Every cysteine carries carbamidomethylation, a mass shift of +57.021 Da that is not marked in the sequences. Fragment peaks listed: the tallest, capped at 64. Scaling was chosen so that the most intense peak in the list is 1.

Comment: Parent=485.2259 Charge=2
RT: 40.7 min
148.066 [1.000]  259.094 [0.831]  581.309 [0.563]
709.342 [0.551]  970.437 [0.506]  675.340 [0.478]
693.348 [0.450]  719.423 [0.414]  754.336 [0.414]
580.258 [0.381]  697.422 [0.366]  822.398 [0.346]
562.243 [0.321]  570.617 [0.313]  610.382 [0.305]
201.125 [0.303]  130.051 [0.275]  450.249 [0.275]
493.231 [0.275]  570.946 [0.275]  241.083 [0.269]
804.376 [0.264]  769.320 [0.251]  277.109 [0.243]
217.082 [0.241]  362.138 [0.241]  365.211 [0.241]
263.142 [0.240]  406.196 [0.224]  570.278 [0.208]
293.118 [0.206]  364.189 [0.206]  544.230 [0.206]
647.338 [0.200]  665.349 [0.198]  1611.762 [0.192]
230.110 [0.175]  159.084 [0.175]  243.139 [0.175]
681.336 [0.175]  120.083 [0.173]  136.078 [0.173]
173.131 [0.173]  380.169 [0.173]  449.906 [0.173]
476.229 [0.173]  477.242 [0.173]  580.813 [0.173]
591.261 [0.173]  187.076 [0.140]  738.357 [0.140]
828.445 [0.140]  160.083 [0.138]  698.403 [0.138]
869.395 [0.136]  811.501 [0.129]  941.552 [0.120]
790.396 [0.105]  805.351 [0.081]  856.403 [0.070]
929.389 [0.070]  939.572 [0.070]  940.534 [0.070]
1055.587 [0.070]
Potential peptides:
- SLYESIEE [probable]
Modifications: none
Calculated mass: 968.4339 Da
Mass error: +3.5 ppm
Intensity explained: 32%
Cleavages seen: 6 of 7
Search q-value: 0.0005
Observed mass: 968.437 Da
Explained peaks: 130.051: y1-H2O, 136.078: imm(Y), 173.131: a2, 201.125: b2, 259.094: y2-H2O, 364.189: b3, 406.196: internal LYE, 493.231: b4, 562.243: b5-H2O, 580.258: b5, 665.349: a6, 675.340: b6-H2O, 693.348: b6, 769.320: y6, 804.376: b7-H2O, 822.398: b7

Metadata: Cleavage enzyme: trypsin.